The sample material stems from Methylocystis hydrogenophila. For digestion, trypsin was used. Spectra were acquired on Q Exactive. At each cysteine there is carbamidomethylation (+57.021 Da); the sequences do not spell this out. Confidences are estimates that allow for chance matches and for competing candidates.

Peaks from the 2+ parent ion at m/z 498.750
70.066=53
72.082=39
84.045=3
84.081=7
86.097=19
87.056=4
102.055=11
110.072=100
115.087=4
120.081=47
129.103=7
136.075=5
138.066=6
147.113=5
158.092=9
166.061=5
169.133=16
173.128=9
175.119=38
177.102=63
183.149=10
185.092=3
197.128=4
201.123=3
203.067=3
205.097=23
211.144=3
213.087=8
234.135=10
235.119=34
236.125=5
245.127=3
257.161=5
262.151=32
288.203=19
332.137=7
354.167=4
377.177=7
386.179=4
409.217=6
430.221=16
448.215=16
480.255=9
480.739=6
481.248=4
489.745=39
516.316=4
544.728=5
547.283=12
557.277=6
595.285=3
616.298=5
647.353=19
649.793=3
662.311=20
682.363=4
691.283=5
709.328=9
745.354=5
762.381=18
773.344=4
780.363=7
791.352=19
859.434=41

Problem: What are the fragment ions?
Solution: 175.119 is y(1); 288.203 is y(2); 516.316 is y(4); 647.353 is y(5); 762.381 is y(6); 859.434 is y(7); 430.221 is y(7)++; 235.119 is b(2); 158.092 is y(1)-NH3; 745.354 is y(6)-NH3; 332.137 is b(3)-H2O; 691.283 is b(6)-H2O; 489.745 is parent-H2O++; 185.092 is int. PD-CO; 213.087 is int. PD; 70.066 is imm(P); 72.082 is imm(V); 84.045 is imm(E-H2O); 86.097 is imm(L/I); 102.055 is imm(E); 110.072 is imm(H); 236.125 is b(2) 13C

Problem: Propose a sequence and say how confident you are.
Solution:
- HPDMVELR (very high)

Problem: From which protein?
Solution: Succinate--CoA ligase [ADP-forming] subunit beta (sucC, A0A3G8M0X0, Methylocystis rosea), residues 236 to 243.

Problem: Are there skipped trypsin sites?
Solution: The peptide contains none.

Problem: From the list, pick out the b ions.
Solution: b2.

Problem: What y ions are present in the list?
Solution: y1, y2, y4, y5, y6 and y7.